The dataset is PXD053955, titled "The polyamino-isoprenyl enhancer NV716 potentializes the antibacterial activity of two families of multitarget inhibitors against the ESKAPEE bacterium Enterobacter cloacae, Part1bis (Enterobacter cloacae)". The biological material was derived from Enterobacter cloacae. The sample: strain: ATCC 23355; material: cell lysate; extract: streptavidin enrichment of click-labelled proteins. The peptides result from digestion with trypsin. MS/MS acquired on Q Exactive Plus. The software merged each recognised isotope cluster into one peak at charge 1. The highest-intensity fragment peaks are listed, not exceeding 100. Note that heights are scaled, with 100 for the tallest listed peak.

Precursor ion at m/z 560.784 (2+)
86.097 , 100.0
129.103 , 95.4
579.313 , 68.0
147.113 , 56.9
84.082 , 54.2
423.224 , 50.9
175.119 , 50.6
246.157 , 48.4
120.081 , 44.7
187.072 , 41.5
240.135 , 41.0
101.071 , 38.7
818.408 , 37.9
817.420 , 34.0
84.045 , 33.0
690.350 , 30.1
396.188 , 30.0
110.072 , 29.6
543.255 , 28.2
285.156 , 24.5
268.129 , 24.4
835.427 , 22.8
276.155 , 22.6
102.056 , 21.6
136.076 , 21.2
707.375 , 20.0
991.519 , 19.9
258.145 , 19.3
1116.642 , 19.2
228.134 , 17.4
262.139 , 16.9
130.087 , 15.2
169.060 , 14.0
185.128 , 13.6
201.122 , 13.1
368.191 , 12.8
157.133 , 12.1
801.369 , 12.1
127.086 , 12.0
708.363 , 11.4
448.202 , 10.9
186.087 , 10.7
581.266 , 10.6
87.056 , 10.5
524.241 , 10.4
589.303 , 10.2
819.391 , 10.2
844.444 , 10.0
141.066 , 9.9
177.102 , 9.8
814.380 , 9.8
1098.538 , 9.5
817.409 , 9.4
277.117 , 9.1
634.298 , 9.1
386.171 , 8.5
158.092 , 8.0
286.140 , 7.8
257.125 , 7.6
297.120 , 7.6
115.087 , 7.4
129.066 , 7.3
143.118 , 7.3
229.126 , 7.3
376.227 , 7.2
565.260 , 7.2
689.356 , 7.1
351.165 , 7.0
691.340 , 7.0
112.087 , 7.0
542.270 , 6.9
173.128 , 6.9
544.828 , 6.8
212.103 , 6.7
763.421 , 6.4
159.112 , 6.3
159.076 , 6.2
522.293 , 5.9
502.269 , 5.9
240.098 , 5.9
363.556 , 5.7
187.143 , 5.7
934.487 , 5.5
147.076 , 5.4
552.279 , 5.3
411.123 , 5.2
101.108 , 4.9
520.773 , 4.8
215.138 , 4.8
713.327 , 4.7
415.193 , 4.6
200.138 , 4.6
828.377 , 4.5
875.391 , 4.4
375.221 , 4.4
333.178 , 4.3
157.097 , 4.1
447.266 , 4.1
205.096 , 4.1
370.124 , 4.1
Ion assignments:
- 147.11: y1 +K
- 276.16: y2 +E
- 423.22: y3 +F
- 522.29: y4 +V
- 579.31: y5 +G
- 707.38: y6 +Q
- 835.43: y7 +Q
- 991.52: y9 +GV
- 187.07: b2 +EG
- 286.14: b3 +V
- 129.10: y1-H2O
- 130.09: y1-NH3
- 689.36: y6-H2O
- 690.35: y6-NH3
- 817.42: y7-H2O
- 818.41: y7-NH3
- 169.06: b2-H2O
- 268.13: b3-H2O
- 396.19: b4-H2O
- 581.27: b6-H2O
- 102.06: a1
- 159.08: a2
- 258.15: a3
- 285.16: int(GVQ)
- 84.05: Imm-E-H2O
- 84.08: Imm-K-NH3
- 101.07: Imm-Q
- 101.11: Imm-K
- 120.08: Imm-F
Possible peptides:
  EGVQQGVFEK	very high
Mods: none
Monoisotopic mass: 1119.5560 Da
Share of listed intensity explained: 51%
Backbone bonds with an ion: 9 of 9
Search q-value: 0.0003
Protein: DNA endonuclease SmrA (smrA, A0A7H8UHB2)
Organism: Enterobacter cloacae
Order not shown by the fragments: none